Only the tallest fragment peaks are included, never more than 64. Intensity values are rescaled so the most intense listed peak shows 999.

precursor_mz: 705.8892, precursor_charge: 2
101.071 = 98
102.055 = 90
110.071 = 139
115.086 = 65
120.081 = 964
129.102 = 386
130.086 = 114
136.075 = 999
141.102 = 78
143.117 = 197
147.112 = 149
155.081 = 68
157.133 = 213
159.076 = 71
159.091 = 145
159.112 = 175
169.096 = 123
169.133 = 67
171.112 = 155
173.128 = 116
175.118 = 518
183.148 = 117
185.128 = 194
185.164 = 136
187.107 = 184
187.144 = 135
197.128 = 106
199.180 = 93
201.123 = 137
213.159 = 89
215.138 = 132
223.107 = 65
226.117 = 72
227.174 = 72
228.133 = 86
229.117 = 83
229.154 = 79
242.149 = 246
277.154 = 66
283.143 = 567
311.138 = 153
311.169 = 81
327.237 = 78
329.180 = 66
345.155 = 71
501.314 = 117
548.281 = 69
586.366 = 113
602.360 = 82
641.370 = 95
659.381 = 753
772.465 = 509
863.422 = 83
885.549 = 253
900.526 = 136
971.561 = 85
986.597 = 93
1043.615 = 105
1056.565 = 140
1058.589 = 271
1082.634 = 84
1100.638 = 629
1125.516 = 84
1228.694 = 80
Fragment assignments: y1 175.118, y5 501.314, y6 602.360, y7 659.381, y8 772.465, y9 885.549, y10 986.597, y11 1043.615, y12 1100.638, b2 311.138, y7-H2O 641.370, y12-H2O 1082.634, a2 283.143, internal LG-CO 143.117, internal GT 159.076, internal LG 171.112, internal LV-CO 185.164, internal TL-CO 187.144, internal TL-H2O 197.128, internal LL-CO 199.180, internal LV 213.159, internal TL 215.138, internal LL 227.174, internal GGL 228.133, internal GGTL 329.180, imm. F 120.081, imm. Y 136.075
Peptide candidates: {"YFGGTLLGTGGLVR": "99%"}
Modified residues: none
Molecular formula: C65H103N17O18
Precursor mass error: -2.0 ppm
Order not fixed by the main ion series: Y1-F2, G10-V13

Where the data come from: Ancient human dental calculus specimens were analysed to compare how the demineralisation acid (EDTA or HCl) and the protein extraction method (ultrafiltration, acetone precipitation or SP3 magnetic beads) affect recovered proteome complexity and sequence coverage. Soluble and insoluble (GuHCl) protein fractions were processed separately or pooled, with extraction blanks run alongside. Sample conditions: organism: Homo sapiens; material: ancient dental calculus; protein fraction: insoluble (GuHCl). Proteins were subjected to digestion with trypsin.